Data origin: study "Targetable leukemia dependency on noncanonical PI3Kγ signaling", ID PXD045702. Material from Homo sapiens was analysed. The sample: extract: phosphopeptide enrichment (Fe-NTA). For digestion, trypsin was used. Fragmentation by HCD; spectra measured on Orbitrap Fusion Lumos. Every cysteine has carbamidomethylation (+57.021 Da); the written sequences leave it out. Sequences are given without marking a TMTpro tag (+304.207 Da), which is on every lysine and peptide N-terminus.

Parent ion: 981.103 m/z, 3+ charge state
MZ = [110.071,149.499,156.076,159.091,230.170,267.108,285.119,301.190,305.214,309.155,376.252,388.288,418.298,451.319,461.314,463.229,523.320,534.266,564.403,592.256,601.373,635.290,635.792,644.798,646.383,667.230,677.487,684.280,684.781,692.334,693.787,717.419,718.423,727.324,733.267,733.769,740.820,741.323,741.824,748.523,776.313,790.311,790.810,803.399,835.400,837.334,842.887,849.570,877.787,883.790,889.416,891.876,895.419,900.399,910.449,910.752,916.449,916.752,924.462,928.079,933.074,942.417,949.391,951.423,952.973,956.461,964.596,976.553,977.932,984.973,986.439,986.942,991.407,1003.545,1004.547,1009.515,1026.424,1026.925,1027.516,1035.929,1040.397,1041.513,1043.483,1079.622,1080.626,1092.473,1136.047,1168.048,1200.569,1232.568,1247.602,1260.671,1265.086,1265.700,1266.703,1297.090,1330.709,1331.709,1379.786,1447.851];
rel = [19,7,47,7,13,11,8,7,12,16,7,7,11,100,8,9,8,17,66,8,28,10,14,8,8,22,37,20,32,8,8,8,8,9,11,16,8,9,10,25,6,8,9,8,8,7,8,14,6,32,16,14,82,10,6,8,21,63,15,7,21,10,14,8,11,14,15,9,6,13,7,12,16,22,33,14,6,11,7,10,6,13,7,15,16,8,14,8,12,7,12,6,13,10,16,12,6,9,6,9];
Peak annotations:
451.319 y1+
564.403 y2+
677.487 y3+
601.373 b3-H3PO4+
748.523 y4+
1080.626 y7+ isotope
733.769 b10-H3PO4++ isotope
1266.703 y8+ isotope
1079.622 y7+
964.596 y6+
849.570 y5+
305.214 tag ion
733.267 b10-H3PO4++
1265.700 y8+
461.314 b1+
592.256 b8-H3PO4++
159.091 W immonium
301.190 b3-H3PO4++
Putative peptide: RGT[Phospho]GQS[Phospho]DDS[Phospho]DIWDDTALIK
Certainty: probable
Other candidates: none
Theoretical neutral mass: 2940.2842 Da; Explained intensity: 27%; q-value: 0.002; Organism: Homo sapiens; Precursor neutral mass: 2940.287 Da